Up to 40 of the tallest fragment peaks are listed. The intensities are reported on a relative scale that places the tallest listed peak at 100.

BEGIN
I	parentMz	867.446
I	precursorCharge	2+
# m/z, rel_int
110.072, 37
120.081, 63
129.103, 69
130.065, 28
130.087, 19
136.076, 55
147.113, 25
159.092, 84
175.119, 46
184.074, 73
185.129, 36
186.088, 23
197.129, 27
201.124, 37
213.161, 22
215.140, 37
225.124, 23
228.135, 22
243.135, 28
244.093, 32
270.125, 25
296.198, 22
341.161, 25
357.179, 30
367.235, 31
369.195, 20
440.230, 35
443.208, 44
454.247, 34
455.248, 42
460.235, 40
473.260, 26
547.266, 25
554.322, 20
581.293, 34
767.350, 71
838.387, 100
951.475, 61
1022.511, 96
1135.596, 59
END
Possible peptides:
  ELENLLAIAGYSPGMR (confident)
Modified residues: none
Molecular formula: C76H124N20O24S
Theoretical neutral mass: 1732.8818 Da
Share of listed intensity explained: 52%
Cleavages seen: 9 of 15
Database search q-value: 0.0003
Organism: Neurospora crassa
Residues the ladder does not order: E1-L2, E3-L5, G10-Y11, P13-M15
Matched peaks: 175.119 (y1); 460.235 (y4); 547.266 (y5); 767.350 (y7); 838.387 (y8); 951.475 (y9); 1022.511 (y10); 1135.596 (y11); 243.135 (b2); 443.208 (y4-NH3); 225.124 (b2-H2O); 581.293 (b5-H2O); 215.140 (a2); 185.129 (internal LA); 228.135 (internal NL); 244.093 (internal EN); 357.179 (internal LEN); 136.076 (imm. Y)

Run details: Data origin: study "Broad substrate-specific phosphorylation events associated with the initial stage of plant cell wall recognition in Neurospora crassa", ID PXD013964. The sample was obtained from Neurospora crassa. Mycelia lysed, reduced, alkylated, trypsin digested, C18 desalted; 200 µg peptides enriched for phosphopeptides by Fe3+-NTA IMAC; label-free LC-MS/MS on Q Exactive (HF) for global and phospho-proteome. Recorded for this sample: strain: FGSC 2489; genotype: wild type; medium: Vogel's salts, pre-grown on 2% sucrose; treatment: cellobiose; dose: 0.5%; time: 2 minute. Enzyme used for proteolysis: trypsin.